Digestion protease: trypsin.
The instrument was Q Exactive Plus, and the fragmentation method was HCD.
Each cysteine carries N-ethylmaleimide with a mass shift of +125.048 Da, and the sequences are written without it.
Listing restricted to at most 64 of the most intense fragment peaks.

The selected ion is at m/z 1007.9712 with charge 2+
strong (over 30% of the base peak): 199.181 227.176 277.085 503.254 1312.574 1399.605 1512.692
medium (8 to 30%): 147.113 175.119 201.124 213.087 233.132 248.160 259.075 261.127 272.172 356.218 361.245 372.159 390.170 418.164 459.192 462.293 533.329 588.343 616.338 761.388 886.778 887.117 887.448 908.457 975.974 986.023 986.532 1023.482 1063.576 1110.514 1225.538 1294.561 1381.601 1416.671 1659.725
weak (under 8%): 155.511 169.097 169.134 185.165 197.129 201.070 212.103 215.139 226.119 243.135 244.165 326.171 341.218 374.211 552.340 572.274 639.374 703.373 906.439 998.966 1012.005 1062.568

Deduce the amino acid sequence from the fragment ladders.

A neutral mass of 2013.928 Da follows from the precursor at m/z 1007.9712 with charge 2+.

y series, read from the C-terminus, beginning at water plus a proton (19.018):
y1 147.113: +128.095 = K
y2 248.160: +101.047 = T
y3 361.245: +113.085 = L/I
y4 462.293: +101.048 = T
y5 533.329: +71.036 = A
y6 761.388: +228.059 = C(+125.05)
y7 908.457: +147.069 = F
y8 1023.482: +115.025 = D
y9 1110.514: +87.032 = S
y10 1225.538: +115.024 = D
y11 1312.574: +87.036 = S
y12 1399.605: +87.031 = S
y13 1512.692: +113.087 = L/I
y14 1659.725: +147.033 = M(+15.99)
What remains between the final y ion and the whole peptide (MH+)? 355.21 = residues not identified by this step

b ladder, starting at 1.007 for a proton, read from the N-terminus:
b2 227.176: +226.169 = a mass that would fit L/I + L/I
b3 356.218: +129.042 = E
b4 503.254: +147.036 = M(+15.99)
b5 616.338: +113.084 = L/I
b6 703.373: +87.035 = S

From these steps alone: <gap 226.169>EM(ox)LSSDSDFCATLTK. L stands for leucine or isoleucine, which have the same mass.

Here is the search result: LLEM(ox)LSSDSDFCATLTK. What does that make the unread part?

226.169: LL, 226.168 by calculation
Its calculated mass is 2013.927 Da, and the precursor gives 2013.928.

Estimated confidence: very strong, 99%
Fragment assignments: 147.113 = y1, 248.160 = y2, 361.245 = y3, 462.293 = y4, 533.329 = y5, 761.388 = y6, 908.457 = y7, 1023.482 = y8, 1110.514 = y9, 1225.538 = y10, 1312.574 = y11, 1399.605 = y12, 1512.692 = y13, 1659.725 = y14, 227.176 = b2, 356.218 = b3, 503.254 = b4, 616.338 = b5, 703.373 = b6, 1294.561 = y11-H2O, 1381.601 = y12-H2O, 552.340 = b5-CH4SO, 639.374 = b6-CH4SO, 199.181 = a2, 588.343 = a5, 975.974 = precursor-CH4SO²⁺, 998.966 = precursor-H2O²⁺, 197.129 = int TL-H2O, 201.124 = int LS, 215.139 = int TL, 233.132 = int M(ox)L-CO, 243.135 = int LE, 259.075 = int EM(ox)-H2O, 261.127 = int M(ox)L, 277.085 = int EM(ox), 372.159 = int LEM(ox)-H2O, 390.170 = int LEM(ox)